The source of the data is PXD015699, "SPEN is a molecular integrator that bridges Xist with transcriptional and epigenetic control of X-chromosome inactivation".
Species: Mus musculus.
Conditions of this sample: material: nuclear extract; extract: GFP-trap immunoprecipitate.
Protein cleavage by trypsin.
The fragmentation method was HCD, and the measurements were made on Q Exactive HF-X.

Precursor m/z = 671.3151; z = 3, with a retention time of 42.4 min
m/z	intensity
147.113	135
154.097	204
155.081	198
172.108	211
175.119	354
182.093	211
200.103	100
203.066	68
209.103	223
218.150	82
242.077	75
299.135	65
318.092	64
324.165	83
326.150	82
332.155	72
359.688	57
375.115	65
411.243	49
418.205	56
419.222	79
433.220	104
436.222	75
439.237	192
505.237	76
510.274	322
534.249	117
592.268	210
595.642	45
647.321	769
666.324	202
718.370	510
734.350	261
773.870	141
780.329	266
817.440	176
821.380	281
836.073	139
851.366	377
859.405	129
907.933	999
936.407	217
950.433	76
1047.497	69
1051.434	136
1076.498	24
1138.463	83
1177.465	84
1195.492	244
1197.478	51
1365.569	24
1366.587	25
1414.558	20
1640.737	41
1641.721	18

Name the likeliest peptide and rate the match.
AHPPMIAVGSDDSSPNSMAK
Confidence: confident

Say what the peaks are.
  147.113 y1+
  203.066 internal SD
  209.103 b2+
  218.150 y2+
  299.135 internal SPN
  318.092 internal SDD
  324.165 b6++
  326.150 internal PPM
  359.688 b7++
  375.115 internal GSDD
  436.222 y4+
  439.237 internal PPMI
  510.274 internal PPMIA
  534.249 b5+
  718.370 b7+
  734.350 y7+
  817.440 b8+
  821.380 y8+
  936.407 y9+
  1051.434 y10+
  1138.463 y11+
  1177.465 y12-H2O+
  1195.492 y12+

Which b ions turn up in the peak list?
b2, b5, b6, b7 and b8.

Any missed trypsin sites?
No missed sites.

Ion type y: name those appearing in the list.
y1, y2, y4, y7, y8, y9, y10, y11 and y12.

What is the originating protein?
Nucleoporin SEH1 (Seh1l, Q8R2U0), residues 177 to 196.